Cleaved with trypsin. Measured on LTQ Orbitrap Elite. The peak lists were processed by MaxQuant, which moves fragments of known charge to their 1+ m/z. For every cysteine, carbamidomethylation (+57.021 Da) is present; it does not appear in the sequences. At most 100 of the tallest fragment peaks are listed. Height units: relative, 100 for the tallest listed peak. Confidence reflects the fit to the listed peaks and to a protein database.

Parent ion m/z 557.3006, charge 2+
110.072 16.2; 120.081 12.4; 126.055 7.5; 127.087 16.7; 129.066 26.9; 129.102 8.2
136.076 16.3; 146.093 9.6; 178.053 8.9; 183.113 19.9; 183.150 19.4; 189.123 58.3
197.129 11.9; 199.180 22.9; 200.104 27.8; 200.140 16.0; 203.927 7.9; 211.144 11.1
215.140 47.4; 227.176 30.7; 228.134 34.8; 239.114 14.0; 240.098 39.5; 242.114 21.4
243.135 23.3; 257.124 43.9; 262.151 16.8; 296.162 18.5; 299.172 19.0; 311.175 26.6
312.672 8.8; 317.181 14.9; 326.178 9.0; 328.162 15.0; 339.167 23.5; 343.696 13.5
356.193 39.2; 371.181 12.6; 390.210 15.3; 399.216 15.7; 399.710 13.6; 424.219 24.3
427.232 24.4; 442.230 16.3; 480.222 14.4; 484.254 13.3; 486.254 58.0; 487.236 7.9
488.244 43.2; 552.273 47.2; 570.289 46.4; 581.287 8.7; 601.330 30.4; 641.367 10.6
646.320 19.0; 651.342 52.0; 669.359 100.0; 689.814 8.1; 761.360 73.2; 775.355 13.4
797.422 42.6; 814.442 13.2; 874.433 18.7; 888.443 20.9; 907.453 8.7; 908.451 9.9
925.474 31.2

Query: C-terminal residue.
Alanine, written A.

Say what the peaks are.
669.359 (b6), 189.123 (y2), 651.342 (b6-H2O), 215.140 (a2), 552.273 (b5-H2O), 570.289 (b5), 797.422 (b7), 356.193 (int(QQV)), 925.474 (b8), 427.232 (y4-H2O), 424.219 (b4-H2O), 243.135 (b2), 299.172 (y3-H2O), 296.162 (b3-H2O), 442.230 (b4), 328.162 (int(AQQ)), 317.181 (y3), 484.254 (int(QQVQ)), 641.367 (a6), 908.451 (b8-NH3)

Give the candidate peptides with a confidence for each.
ELAQQVQQVA (very strong, 99%)